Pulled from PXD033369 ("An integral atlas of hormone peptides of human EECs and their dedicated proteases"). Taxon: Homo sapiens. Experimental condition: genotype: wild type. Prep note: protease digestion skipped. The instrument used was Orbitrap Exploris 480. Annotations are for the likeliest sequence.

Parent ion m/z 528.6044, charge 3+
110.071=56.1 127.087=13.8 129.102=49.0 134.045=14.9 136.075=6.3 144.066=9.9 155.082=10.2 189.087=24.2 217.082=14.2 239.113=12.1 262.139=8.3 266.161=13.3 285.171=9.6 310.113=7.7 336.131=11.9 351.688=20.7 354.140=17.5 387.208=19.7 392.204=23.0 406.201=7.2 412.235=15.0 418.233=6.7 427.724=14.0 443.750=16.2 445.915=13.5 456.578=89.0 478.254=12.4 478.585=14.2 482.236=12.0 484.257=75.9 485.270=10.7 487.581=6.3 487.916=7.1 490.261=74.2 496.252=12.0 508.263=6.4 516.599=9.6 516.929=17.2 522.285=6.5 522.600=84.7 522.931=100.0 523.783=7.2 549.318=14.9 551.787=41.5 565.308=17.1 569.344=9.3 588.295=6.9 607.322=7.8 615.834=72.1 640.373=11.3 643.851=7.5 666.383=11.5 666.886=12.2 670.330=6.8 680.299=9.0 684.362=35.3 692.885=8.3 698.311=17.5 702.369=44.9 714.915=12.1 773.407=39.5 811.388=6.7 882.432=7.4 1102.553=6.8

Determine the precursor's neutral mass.
Computed: 1582.791 Da. Method: (m/z − 1.00728) × 3.

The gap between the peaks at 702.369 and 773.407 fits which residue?
The observed gap, 71.038, agrees with the residue mass of alanine (A), 71.037.

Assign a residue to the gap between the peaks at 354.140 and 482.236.
Taking the difference yields 128.096, in agreement with lysine (K), residue mass 128.095.

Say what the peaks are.
* 134.05 = y1+
* 262.14 = y2+
* 565.31 = y4+
* 702.37 = y5+
* 351.69 = y5++
* 773.41 = y6+
* 387.21 = y6++
* 443.75 = y7++
* 508.26 = y8++
* 1102.55 = y9+
* 551.79 = y9++
* 615.83 = y10++
* 684.36 = y11++
* 456.58 = y11+++
* 490.26 = y12+++
* 217.08 = b2+
* 354.14 = b3+
* 482.24 = b4+
* 698.31 = b6+
* 811.39 = b7+
* 406.20 = b7++
* 882.43 = b8+
* 588.30 = b10++
* 607.32 = y10-NH3++
* 336.13 = b3-H2O+
* 680.30 = b6-H2O+
* 189.09 = a2+
* 522.60 = precursor-H2O+++
* 522.93 = precursor-NH3+++
* 239.11 = internal-TH
* 266.16 = internal-HK
* 110.07 = immonium H

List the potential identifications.
DTHKSEIAHRFKD
Confidence: 0.99